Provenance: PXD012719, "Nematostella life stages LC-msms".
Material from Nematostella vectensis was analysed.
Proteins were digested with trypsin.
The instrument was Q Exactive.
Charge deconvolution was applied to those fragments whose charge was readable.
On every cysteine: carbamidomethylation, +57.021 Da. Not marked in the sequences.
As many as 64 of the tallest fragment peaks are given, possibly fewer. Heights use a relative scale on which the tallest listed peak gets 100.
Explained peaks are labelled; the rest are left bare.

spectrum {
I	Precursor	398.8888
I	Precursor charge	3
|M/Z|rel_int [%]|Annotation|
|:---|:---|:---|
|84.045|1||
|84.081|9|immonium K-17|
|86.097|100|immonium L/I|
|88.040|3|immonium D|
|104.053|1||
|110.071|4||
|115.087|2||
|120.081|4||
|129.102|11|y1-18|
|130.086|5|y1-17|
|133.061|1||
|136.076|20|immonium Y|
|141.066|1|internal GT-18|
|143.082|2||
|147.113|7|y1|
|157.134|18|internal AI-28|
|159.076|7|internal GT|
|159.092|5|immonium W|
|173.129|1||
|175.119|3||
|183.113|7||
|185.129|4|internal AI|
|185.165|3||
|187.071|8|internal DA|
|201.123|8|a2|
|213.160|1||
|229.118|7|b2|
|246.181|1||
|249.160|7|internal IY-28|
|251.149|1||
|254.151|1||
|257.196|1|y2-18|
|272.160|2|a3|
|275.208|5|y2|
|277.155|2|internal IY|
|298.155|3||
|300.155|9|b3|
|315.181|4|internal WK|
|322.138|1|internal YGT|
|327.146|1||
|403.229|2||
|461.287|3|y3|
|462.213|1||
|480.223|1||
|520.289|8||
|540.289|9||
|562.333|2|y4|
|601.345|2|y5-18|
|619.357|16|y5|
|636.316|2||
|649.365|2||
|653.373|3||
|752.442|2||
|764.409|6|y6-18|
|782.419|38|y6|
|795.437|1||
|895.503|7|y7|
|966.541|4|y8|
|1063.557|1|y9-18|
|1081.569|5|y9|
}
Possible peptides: {"LDAIYGTWKK": "99%"}
Precursor mass error: +0.1 ppm
Source protein: Large ribosomal subunit protein uL4 C-terminal domain-containing protein (NEMVEDRAFT_v1g237610, A7SZ61)
Protein positions: 258-267